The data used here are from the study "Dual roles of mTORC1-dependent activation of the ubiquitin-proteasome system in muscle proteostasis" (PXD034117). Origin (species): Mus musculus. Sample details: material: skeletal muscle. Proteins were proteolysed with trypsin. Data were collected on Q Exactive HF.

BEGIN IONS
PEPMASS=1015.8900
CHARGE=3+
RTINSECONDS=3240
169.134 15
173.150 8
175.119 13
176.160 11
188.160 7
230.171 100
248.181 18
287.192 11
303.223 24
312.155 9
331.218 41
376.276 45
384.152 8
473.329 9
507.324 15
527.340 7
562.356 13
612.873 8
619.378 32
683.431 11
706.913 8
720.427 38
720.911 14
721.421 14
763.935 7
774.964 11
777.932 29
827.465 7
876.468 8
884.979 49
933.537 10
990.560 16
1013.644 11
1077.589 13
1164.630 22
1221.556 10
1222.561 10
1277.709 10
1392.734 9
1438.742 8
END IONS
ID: (tmt)-TPVK(tmt)EPNSENVDISSGGGVTGWK(tmt) (99%)
Modified residues: a TMT 6/10/11-plex tag on the N-terminus, a TMT 6/10/11-plex tag on K4 and a TMT 6/10/11-plex tag on K23; Chemical formula: C125[13C]12H220N31[15N]3O43; Error: +3.1 ppm; Intensity explained: 75%; Cleavages seen: 16 of 22; Protein match: Ras-related protein Rab-10 (Rab10, P61027); Precursor neutral mass: 3044.648 Da; Residues the ladder does not order: P2-V3, K4-E5, P6-N7, S8-E9, G17-V19
Explained peaks:
- 230.17: tag ion
- 303.22: a1
- 331.22: b1
- 376.28: y1
- 507.32: b5(2+)
- 527.34: b3
- 562.36: y2
- 612.87: b7(2+)
- 619.38: y3
- 683.43: int. PVK(tmt)E
- 720.43: y4
- 720.91: b9(2+)
- 777.93: b10(2+)
- 827.47: b11(2+)
- 876.47: b12-17(2+)
- 884.98: b12(2+)
- 933.54: y7
- 990.56: y8
- 1013.64: b5
- 1077.59: y9
- 1164.63: y10
- 1277.71: y11
- 1392.73: y12